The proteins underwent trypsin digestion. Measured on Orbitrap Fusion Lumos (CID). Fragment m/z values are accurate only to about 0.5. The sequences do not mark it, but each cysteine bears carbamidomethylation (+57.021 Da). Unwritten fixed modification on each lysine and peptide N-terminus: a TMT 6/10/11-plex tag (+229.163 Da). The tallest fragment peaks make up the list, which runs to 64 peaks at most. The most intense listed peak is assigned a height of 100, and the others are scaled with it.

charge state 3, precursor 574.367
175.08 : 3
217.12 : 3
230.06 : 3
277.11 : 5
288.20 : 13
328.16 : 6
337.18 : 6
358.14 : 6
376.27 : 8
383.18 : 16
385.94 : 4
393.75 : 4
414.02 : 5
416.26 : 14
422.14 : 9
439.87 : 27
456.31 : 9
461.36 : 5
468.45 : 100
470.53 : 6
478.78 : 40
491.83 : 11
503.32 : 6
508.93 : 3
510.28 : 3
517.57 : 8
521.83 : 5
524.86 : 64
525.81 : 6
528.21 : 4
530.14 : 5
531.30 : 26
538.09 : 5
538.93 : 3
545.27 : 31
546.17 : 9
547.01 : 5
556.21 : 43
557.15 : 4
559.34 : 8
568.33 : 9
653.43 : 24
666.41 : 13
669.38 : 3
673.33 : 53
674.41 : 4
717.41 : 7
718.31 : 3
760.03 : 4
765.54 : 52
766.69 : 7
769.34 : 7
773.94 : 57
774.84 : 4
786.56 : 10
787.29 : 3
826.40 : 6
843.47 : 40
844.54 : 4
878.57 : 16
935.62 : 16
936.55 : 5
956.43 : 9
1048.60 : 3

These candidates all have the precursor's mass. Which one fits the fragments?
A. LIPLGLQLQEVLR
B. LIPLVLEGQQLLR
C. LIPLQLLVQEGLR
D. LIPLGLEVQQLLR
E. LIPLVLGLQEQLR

Best fit: E
How many b and y ions does each candidate match? 5 for A, 12 for B, 5 for C, 5 for D and 19 for E.

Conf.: near certain
Marked peaks: 175.08 = y(1) +R, 288.20 = y(2) +L, 416.26 = y(3) +Q, 545.27 = y(4) +E, 673.33 = y(5) +Q, 337.18 = y(5)++, 786.56 = y(6) +L, 393.75 = y(6)++, 843.47 = y(7) +G, 422.14 = y(7)++, 956.43 = y(8) +L, 478.78 = y(8)++, 456.31 = b(2) +LI, 666.41 = b(4) +PL, 765.54 = b(5) +V, 878.57 = b(6) +L, 439.87 = b(6)++, 935.62 = b(7) +G, 468.45 = b(7)++, 1048.60 = b(8) +L, 524.86 = b(8)++, 653.43 = b(10)++ +QE, 717.41 = b(11)++ +Q, 773.94 = b(12)++ +L, 769.34 = y(6)-NH3, 826.40 = y(7)-NH3, 568.33 = prec-H2O+++, 546.17 = y(4) iso1, 674.41 = y(5) iso1, 766.69 = b(5) iso1, 844.54 = y(7) iso1, 936.55 = b(7) iso1